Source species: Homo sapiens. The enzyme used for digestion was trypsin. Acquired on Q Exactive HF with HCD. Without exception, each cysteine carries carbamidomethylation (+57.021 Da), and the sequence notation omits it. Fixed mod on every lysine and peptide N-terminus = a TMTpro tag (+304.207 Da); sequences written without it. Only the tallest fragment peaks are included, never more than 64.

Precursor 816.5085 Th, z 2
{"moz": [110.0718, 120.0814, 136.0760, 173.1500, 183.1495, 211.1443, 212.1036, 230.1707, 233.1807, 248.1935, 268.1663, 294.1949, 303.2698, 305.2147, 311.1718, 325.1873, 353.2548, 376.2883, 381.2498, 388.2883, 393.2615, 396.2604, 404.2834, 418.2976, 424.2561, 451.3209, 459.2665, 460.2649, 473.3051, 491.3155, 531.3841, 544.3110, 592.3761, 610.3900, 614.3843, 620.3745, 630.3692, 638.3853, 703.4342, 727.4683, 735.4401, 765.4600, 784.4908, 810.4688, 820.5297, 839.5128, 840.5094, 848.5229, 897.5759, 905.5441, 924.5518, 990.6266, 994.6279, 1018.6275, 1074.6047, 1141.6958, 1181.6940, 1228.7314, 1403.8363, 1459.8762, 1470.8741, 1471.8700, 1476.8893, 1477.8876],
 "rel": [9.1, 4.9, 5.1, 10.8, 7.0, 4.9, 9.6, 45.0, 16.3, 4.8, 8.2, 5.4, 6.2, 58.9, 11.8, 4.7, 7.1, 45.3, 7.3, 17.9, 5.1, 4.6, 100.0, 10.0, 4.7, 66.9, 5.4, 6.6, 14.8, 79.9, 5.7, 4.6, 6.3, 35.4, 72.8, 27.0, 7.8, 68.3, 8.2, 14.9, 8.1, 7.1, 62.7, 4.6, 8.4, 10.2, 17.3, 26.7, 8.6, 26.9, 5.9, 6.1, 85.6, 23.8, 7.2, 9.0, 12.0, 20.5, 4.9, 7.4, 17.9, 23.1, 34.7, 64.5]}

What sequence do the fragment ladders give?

With m/z 816.5085 and charge 2+, the precursor has a neutral mass of 1631.002 Da.

The y-ion series, read from the C-terminus, with a start of 19.018 (water plus a proton):
y1 451.3209: +432.3031 = K(+304.21)
y2 614.3843: +163.0634 = Y
y3 727.4683: +113.0840 = L/I
y4 784.4908: +57.0225 = G
y5 897.5759: +113.0851 = L/I
y6 994.6279: +97.0520 = P
y7 1141.6958: +147.0679 = F
y8 1228.7314: +87.0356 = S
Mass difference, last y ion to MH+: 403.28 = V with the terminal +304.21

Series: b; read from: N-terminus; start: a proton (1.007):
b1 404.2834: +403.2761 = V with the terminal +304.21
b2 491.3155: +87.0321 = S
b3 638.3853: +147.0698 = F
b4 735.4401: +97.0548 = P
b5 848.5229: +113.0828 = L/I
b6 905.5441: +57.0212 = G
b7 1018.6275: +113.0834 = L/I
b8 1181.6940: +163.0665 = Y
Mass difference, last b ion to MH+ minus H2O: 432.31 = K(+304.21)

matched_peptide = VSFPIGIYK; calculated_mass = 1630.994 Da. The masses do not tell L from I, so that choice is not read from the ladders.

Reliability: 99%
Marked peaks:
| m/z | ion |
|---|---|
| 451.32 | y1 |
| 614.38 | y2 |
| 727.47 | y3 |
| 784.49 | y4 |
| 897.58 | y5 |
| 994.63 | y6 |
| 1141.70 | y7 |
| 1228.73 | y8 |
| 404.28 | b1 |
| 491.32 | b2 |
| 638.39 | b3 |
| 735.44 | b4 |
| 848.52 | b5 |
| 905.54 | b6 |
| 1018.63 | b7 |
| 1181.69 | b8 |
| 473.31 | b2-H2O |
| 620.37 | b3-H2O |
| 376.29 | a1 |
| 610.39 | a3 |
| 820.53 | a5 |
| 990.63 | a7 |
| 183.15 | internal PI-CO |
| 211.14 | internal PI |
| 268.17 | internal PIG |
| 381.25 | internal PIGI |
| 544.31 | internal PIGIY |
| 120.08 | immonium F |
| 136.08 | immonium Y |
| 305.21 | tag ion |